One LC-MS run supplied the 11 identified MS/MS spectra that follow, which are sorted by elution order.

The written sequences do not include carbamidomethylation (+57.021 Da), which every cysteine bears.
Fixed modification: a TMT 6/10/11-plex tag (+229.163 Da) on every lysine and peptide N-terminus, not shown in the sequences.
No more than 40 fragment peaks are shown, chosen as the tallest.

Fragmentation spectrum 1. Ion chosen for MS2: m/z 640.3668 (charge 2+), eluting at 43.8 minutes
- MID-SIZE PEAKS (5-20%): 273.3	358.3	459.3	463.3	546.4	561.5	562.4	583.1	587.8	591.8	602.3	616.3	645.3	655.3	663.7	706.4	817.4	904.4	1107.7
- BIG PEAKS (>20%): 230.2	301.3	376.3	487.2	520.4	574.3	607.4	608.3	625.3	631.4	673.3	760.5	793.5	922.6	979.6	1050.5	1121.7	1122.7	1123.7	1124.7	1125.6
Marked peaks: precursor-H2O 2+ (631.4) | y6 (793.5) | b3 (487.2) | y4 (607.4) | y8 (979.6) | b4 (574.3) | b5 (673.3) | y3 (520.4) | y7 (922.6) | b6 (760.5) | y1 (376.3) | b1 (301.3) | y5 (706.4) | b8 (904.4) | a3 (459.3) | a1 (273.3) | y2 (463.3) | b2 (358.3) | b7 (817.4) | b5-H2O (655.3) | a4 (546.4)
Interpretation: AGESVSGSK, 0.99
PTMs: only the fixed ones
Mass error: +0.4 ppm

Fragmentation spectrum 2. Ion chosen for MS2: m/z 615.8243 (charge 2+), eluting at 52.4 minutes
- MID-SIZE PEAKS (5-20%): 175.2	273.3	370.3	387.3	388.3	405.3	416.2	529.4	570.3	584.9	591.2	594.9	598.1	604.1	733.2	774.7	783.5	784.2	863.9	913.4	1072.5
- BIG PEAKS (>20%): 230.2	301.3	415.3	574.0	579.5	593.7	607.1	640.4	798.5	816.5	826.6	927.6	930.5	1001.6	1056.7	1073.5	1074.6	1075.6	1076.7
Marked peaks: y6 (816.5) | precursor-H2O 2+ (607.1) | b2 (415.3) | b7 (1056.7) | b4 (640.4) | y7 (930.5) | b5 (826.6) | b1 (301.3) | b6 (927.6) | y6-H2O or a5 (798.5) | a2 or y3-H2O (387.3) | a1 (273.3) | y4 (591.2) | y3 (405.3) | y1 (175.2) | b2 13C (416.2)
Interpretation: ANPQWTER, 0.99
PTMs: only the fixed ones
Mass error: -1.2 ppm

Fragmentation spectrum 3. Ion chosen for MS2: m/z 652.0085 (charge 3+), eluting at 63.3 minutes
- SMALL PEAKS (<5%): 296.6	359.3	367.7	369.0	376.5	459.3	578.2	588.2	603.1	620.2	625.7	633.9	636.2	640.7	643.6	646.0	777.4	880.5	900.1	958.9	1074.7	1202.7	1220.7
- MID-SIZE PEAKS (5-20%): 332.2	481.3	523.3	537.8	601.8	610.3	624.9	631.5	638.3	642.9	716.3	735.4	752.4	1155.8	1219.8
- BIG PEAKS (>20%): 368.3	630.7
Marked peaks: b4 2+ (368.3) | y8 (1219.8) | b10 2+ (716.3) | b4 or y4-NH3 (735.4) | y2 (523.3) | b7 2+ (537.8) | y8 2+ (610.3) | y4 (752.4) | b6 2+ (481.3) | y3 (638.3) | y8 13C (1220.7) | b8 (1202.7) | y5 (880.5) | b7 (1074.7)
Interpretation: RFSDPEIQNDM[Oxidation]K, 0.99
PTMs: oxidation on M11
Mass error: +0.3 ppm

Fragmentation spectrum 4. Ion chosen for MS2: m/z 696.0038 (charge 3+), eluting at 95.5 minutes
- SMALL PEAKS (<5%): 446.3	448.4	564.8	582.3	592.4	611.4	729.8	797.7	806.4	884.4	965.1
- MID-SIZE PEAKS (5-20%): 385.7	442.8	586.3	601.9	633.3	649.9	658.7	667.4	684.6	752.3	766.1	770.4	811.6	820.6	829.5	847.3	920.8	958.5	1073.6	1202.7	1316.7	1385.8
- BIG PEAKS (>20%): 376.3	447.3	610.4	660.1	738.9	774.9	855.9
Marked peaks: b10 2+ (738.9) | y2 (447.3) | y3 (610.4) | y1 (376.3) | b12 2+ (855.9) | b11 2+ (820.6) | b9 2+ (658.7) | b12-H2O 2+ or b12-NH3 2+ (847.3) | y4 (770.4) | b6 (958.5) | b8 (1202.7) | b7 (1073.6) | b8 2+ (601.9) | b3 (586.3) | y5 2+ (442.8) | b5 (829.5) | y4 2+ (385.7) | b9 (1316.7) | b9-H2O 2+ (649.9) | b10-H2O 2+ (729.8) | y5 (884.4) | y3-H2O (592.4) | y2 13C (448.4) | y7 2+ (564.8) | y3 13C (611.4)
Interpretation: LGWNEEDENCYAK, 0.99
PTMs: only the fixed ones
Mass error: +0.8 ppm

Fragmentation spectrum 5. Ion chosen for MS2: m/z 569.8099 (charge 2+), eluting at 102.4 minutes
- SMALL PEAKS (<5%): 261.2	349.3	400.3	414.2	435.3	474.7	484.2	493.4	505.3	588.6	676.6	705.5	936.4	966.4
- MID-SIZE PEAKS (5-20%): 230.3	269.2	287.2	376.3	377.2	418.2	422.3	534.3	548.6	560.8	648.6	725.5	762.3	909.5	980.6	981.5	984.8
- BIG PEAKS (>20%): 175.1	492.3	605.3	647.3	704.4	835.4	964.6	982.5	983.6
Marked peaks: b2 (492.3) | y5 (647.3) | b6 (964.6) | b4 (704.4) | b5 (835.4) | b3 (605.3) | y1 (175.1) | precursor-H2O 2+ (560.8) | y6 (762.3) | y3-NH3 (418.2) | b1 (377.2) | y4 (534.3) | y2-NH3 (287.2) | a1 (349.3) | y3 (435.3) | a6 (936.4) | b4 13C (705.5) | b2 13C (493.4)
Interpretation: FDIVMER, 0.99
PTMs: only the fixed ones
Mass error: -0.2 ppm

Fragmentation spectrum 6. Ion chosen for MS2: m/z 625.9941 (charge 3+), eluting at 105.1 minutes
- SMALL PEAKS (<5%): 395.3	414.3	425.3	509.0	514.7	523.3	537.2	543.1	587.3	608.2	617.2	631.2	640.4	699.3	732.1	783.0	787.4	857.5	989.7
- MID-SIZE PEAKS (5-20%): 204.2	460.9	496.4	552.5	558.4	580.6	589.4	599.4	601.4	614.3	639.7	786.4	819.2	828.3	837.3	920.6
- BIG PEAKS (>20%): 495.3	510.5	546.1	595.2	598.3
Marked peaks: b9 2+ (510.5) | b10 2+ (546.1) | y6 (598.3) | b8 2+ (460.9) | b16 2+ (837.3) | b11 2+ (589.4) | b16-H2O 2+ (828.3) | y6 13C (599.4) | b11-H2O 2+ (580.6) | y8 (786.4) | b8 (920.6) | y2 (204.2) | y9 (857.5) | y7 (699.3) | b14 2+ (732.1) | y4 (414.3) | y8 13C (787.4)
Interpretation: AGAAGYEAVASTPSPIQG, 0.90
PTMs: only the fixed ones
Mass error: +1.5 ppm

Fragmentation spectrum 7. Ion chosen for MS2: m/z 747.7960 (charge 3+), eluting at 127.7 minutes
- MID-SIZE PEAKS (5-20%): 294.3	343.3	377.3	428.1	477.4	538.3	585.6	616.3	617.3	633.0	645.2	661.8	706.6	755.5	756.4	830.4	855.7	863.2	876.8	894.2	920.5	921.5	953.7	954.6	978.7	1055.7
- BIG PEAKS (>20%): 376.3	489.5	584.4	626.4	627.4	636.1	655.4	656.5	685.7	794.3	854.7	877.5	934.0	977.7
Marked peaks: b5 (655.4) | y13 2+ (794.3) | y5 (854.7) | b17 2+ (934.0) | y1 (376.3) | y2 or b9 2+ (489.5) | b13-H2O 2+ (685.7) | y3 (626.4) | b9 (977.7) | b12-H2O 2+ (636.1) | b5 13C (656.5) | b4 (584.4) | b9 13C (978.7) | b8 (920.5) | y9 2+ (633.0) | y5 13C (855.7) | y4 (755.5) | b12 2+ (645.2) | b8 13C (921.5) | y6 (953.7) | y1 13C (377.3) | b1 (343.3) | b10 2+ (538.3) | y10 2+ (661.8) | y6 2+ (477.4) | y6 13C (954.6) | y4 13C (756.4) | y5 2+ (428.1)
Interpretation: LIGAAPPAGPLTVVEHIK, 0.99
PTMs: only the fixed ones
Mass error: -0.0 ppm

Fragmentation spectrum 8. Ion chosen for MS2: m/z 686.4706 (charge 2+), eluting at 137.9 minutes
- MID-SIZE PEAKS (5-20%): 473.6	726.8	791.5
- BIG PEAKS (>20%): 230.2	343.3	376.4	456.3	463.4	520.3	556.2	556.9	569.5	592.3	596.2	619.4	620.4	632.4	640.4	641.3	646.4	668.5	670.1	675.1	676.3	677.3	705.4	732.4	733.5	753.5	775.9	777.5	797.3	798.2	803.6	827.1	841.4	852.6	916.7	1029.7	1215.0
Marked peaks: y4 (619.4) | y3 (520.3) | y5 (732.4) | y2 (463.4) | y6 (803.6) | b5 (753.5) | precursor-H2O 2+ (677.3) | y1 (376.4) | b3 (569.5) | b4 (640.4) | y4 13C (620.4) | y8 (1029.7) | b2 (456.3) | b6 (852.6) | y7 (916.7) | b1 (343.3)
Interpretation: ILLAIVGSK, 0.99
PTMs: only the fixed ones
Mass error: -0.0 ppm

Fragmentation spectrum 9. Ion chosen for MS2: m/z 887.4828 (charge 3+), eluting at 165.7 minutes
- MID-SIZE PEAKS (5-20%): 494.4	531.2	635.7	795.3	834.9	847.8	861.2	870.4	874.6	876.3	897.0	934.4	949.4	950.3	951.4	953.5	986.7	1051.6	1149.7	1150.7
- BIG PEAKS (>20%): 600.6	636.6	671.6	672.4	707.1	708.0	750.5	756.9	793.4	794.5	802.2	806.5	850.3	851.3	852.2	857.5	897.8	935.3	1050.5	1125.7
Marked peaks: b15 2+ (756.9) | b13 2+ (671.6) | b14 2+ (707.1) | y7 (850.3) | y7 13C (851.3) | b16 2+ (806.5) | y6 (793.4) | y9 (1050.5) | y10 (1149.7) | y4 (531.2) | y8 (949.4) | b17-H2O 2+ (847.8) | y9 13C (1051.6) | b18-H2O 2+ (897.0) | b8 (986.7)
Interpretation: MTLGLGAIGGVAAAVVTVGDM[Oxidation]QDIR, 0.90
PTMs: oxidation on M21
Mass error: +1.0 ppm

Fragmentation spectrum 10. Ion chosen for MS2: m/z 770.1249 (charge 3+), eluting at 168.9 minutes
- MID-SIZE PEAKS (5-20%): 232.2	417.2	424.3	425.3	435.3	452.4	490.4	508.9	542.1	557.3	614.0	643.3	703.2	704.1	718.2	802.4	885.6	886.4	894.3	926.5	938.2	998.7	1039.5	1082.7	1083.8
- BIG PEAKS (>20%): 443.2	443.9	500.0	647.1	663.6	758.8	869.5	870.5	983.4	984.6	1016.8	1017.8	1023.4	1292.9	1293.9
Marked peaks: y13 2+ (647.1) | b7 (1016.8) | b10 2+ (663.6) | b7 13C (1017.8) | y9 (869.5) | y13 (1292.9) | y13 13C (1293.9) | y10 (983.4) | y9 13C (870.5) | b18 2+ (1039.5) | b6-H2O (885.6) | b16 2+ (926.5) | b4 or y14 2+ (703.2) | y7 (643.3) | y9 2+ (435.3) | b8 2+ (557.3) | b9 2+ (614.0) | y11 2+ (542.1) | b7 2+ (508.9) | b5 (802.4) | b6 2+ (452.4) | y2 (232.2) | y11 (1082.7) | b7-H2O (998.7) | b2 (490.4)
Interpretation: FLVNVTLPIVNPEGGALLGR, 0.90
PTMs: only the fixed ones
Mass error: +0.5 ppm

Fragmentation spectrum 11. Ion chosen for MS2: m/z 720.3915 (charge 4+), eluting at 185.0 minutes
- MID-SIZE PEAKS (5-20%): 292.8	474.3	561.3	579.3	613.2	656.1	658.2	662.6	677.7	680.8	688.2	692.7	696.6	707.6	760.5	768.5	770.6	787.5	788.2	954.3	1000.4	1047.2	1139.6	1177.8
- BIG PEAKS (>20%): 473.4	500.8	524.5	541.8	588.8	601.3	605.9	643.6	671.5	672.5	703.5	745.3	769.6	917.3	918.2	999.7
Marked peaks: y2 (473.4) | b11 2+ (745.3) | b10 2+ (671.5) | y10 2+ (769.6) | y7 2+ (588.8) | y6 2+ (524.5) | y3 (601.3) | b4 (658.2) | y2 13C (474.3) | b17 2+ (1139.6) | b10-H2O 2+ (662.6) | y4 or b5 (787.5) | y10-H2O 2+ (760.5)
Interpretation: EGLEEVITQLFSQQPYWQPK, 0.90
PTMs: only the fixed ones
Mass error: +1.8 ppm

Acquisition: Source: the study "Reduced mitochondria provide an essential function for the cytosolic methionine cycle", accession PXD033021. The material is from Paratrimastix pyriformis. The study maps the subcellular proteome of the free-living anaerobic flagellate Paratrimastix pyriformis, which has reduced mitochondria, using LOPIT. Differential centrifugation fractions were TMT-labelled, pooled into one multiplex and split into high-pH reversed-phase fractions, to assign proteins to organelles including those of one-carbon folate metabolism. Conditions of this sample: material: cells; tmt channels: differential centrifugation subcellular fractions (LOPIT). Proteins were cut into peptides with trypsin. Run on Orbitrap Fusion, fragmented with CID. Expect fragment mass errors of up to 0.5 m/z.